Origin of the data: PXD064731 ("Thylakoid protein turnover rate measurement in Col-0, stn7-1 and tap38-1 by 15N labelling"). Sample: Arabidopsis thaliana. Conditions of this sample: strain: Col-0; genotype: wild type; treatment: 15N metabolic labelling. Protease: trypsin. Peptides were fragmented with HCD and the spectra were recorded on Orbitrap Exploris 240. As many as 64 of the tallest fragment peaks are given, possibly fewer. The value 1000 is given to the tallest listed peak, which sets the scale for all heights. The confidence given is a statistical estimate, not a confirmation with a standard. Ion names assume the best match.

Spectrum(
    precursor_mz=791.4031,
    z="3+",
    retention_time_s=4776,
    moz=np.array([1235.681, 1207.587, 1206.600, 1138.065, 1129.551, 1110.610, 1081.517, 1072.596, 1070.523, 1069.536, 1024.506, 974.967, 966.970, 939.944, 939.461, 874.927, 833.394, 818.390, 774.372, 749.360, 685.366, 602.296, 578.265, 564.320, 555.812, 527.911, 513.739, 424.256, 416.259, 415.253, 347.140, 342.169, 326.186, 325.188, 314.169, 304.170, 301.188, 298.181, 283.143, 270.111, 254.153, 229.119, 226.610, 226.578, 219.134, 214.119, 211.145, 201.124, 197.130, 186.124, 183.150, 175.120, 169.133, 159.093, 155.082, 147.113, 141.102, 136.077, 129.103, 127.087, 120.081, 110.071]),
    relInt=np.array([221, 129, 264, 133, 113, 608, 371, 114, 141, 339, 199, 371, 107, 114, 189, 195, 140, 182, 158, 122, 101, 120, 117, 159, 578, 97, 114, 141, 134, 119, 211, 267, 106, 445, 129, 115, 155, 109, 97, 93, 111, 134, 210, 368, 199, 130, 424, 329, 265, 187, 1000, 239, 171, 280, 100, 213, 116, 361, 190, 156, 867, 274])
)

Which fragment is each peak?
m/z 175.120: y1
m/z 564.320: y4
m/z 1069.536: y8
m/z 1206.600: y9
m/z 818.390: y12^2
m/z 874.927: y13^2
m/z 939.461: y14^2
m/z 974.967: y15^2
m/z 1024.506: y16^2
m/z 1081.517: y17^2
m/z 1138.065: y18^2
m/z 211.145: b2
m/z 325.188: b3
m/z 424.256: b4
m/z 1129.551: y18-NH3^2
m/z 183.150: a2
m/z 186.124: int. NV-CO
m/z 201.124: int. LD-CO
m/z 214.119: int. NV
m/z 229.119: int. LD
m/z 110.071: H immonium
m/z 120.081: F immonium
m/z 136.077: Y immonium
m/z 159.093: W immonium

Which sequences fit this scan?
PLNVAELENWHNYLDFIER, 99%